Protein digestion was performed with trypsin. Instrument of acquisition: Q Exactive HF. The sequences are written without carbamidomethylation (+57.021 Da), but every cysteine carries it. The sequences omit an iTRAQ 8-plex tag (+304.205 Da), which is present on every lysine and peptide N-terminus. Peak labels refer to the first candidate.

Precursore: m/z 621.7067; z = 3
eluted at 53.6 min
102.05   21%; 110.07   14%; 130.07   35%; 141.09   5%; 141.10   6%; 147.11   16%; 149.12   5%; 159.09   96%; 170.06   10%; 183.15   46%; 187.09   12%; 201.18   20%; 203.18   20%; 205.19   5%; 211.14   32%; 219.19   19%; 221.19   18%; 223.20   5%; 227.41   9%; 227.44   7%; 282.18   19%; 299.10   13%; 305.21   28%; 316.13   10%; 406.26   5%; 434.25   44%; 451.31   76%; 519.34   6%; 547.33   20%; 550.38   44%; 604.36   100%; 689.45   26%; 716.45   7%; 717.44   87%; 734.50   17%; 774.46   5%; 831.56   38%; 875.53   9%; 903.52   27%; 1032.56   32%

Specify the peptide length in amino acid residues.
A total of 11 residues.

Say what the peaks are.
102.05 is imm(E); 159.09 is imm(W); 183.15 is internal-PL-CO; 211.14 is internal-PL; 282.18 is internal-PLA; 305.21 is intact tag; 316.13 is internal-WE; 406.26 is a1; 434.25 is b1; 451.31 is y1; 519.34 is a2; 547.33 is b2; 550.38 is y2; 604.36 is b3; 689.45 is a4; 717.44 is b4; 734.50 is y4; 831.56 is y5; 875.53 is a5; 903.52 is b5; 1032.56 is b6

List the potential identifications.
#1 ELGIWEPLAVK	0.99

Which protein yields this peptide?
T-complex protein 1 subunit gamma (CCT3, A0A452E968), residues 492 to 502; number of other genes with the same peptide: 2.